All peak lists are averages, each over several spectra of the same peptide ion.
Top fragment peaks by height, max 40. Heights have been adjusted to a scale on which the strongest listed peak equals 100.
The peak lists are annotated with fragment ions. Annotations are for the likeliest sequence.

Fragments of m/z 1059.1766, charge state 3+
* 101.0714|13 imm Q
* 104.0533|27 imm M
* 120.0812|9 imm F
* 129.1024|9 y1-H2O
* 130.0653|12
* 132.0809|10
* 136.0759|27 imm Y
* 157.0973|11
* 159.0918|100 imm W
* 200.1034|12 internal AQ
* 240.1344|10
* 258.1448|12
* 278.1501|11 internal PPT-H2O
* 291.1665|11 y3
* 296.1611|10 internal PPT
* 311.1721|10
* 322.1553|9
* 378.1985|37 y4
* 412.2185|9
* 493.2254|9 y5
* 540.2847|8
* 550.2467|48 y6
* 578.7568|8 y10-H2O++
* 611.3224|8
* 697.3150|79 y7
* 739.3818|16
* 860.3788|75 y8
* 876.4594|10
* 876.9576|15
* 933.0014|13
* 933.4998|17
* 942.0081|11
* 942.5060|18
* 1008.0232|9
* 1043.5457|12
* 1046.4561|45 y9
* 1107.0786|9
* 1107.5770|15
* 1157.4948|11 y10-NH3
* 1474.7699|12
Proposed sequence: GTATTGDIATVHHLPPTLM[Oxidation]AQWYFGDSGSK (60%)

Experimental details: Sample organism: Escherichia coli. Fragmentation = HCD.